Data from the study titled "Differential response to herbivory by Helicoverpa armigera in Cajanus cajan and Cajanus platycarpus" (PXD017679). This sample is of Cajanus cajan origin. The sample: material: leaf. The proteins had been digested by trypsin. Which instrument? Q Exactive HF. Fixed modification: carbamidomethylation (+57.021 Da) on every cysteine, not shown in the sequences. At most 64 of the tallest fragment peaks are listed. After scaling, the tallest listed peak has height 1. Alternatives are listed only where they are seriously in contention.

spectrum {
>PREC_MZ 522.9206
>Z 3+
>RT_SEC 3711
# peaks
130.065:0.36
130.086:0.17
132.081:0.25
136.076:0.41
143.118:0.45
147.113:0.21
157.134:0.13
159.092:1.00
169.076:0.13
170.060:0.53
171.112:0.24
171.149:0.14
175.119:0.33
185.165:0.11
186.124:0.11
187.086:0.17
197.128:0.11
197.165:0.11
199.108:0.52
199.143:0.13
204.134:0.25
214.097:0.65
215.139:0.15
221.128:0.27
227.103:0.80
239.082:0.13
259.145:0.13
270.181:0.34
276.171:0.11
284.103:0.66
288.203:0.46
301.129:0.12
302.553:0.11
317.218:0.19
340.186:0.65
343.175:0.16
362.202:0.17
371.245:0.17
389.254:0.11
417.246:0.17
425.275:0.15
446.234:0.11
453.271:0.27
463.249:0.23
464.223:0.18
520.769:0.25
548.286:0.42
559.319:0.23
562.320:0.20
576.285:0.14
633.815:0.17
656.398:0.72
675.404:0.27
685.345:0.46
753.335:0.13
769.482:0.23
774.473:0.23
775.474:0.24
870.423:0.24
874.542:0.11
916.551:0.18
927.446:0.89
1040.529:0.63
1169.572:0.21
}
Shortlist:
#1 WNPELGGQHMELR (99%)
Calculated mass: 1565.7409 Da | Precursor mass error: -0.6 ppm | Explained intensity: 39% | Cleavages seen: 10 of 12 | Source protein: Hypoxia up-regulated protein 1 (KK1_008523, A0A151TQH5) | Residues: 86-98 | Protein's organism: Cajanus cajan | Precursor neutral mass: 1565.740 Da | Residues the ladder does not order: W1-N2, G7-Q8
Peak annotations: 159.092 [Imm-W]; 175.119 [y1]; 284.103 [b2-NH3]; 288.203 [y2]; 301.129 [b2]; 340.186 [internal PEL]; 343.175 [y5^2]; 417.246 [y3]; 464.223 [y8^2]; 520.769 [y9^2]; 548.286 [y4]; 576.285 [y10-H2O^2]; 633.815 [y11^2]; 685.345 [y5]; 870.423 [y7]; 927.446 [y8]; 1040.529 [y9]; 1169.572 [y10]
Further peaks fit a co-eluting peptide: GIVVLVTSQK [z=2] - 147.113 [y1]; 171.112 [b2]; 270.181 [b3]; 362.202 [y3]; 463.249 [y4]; 562.320 [y5]; 675.404 [y6]; 769.482 [b8]; 774.473 [y7]